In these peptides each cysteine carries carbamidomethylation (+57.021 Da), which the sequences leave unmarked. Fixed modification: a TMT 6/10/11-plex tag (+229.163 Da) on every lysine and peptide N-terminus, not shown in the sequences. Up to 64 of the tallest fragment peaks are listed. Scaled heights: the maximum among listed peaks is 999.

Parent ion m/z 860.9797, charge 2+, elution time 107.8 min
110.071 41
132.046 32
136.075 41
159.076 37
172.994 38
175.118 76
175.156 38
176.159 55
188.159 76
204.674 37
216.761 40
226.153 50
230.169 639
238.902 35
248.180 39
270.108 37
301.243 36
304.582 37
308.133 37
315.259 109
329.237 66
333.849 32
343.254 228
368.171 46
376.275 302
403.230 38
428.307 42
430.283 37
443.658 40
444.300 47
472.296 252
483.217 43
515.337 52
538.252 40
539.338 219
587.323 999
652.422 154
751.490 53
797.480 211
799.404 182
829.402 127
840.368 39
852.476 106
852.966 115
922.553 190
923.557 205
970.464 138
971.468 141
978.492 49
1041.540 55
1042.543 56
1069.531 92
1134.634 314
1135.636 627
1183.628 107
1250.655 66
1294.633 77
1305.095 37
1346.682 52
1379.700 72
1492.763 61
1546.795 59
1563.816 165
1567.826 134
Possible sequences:
- LEDPDGNVLYK	99%
Mods: only the fixed ones; Molecular formula: C72[13C]8H127N15[15N]2O24; Theoretical neutral mass: 1719.9449 Da; Matched intensity: 58%; Bond coverage: 8 of 10; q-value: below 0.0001; From protein: GOLD domain-containing protein (TMED7, A0ABI7Y1Z9); Protein positions: 77-87; Species: Felis catus; Neutral mass: 1719.945 Da; Residues the ladder does not order: P4-D5, G6-N7
Matched peaks: 136.075 Imm-Y, 230.169 tag ion, 270.108 int. PDG, 315.259 a1, 343.254 b1, 376.275 y1, 444.300 a2, 472.296 b2, 483.217 int. PDGNV, 539.338 y2, 587.323 b3, 652.422 y3, 751.490 y4, 799.404 b5, 922.553 y6, 923.557 y6 iso1, 970.464 b7, 971.468 b7 iso1, 1041.540 a8, 1042.543 a8 iso1, 1069.531 b8, 1134.634 y8

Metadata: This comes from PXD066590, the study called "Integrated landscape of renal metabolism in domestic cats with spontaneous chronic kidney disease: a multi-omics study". Source organism: Felis catus. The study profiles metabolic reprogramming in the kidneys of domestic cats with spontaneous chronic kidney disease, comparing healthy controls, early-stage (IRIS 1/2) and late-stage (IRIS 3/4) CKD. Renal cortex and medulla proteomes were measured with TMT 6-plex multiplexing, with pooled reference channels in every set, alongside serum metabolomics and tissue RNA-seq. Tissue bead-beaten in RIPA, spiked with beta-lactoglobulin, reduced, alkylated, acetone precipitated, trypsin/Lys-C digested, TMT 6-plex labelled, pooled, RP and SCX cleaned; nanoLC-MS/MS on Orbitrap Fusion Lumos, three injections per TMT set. Sample conditions: material: kidney cortex. For digestion, trypsin was used. The data come from Orbitrap Fusion Lumos.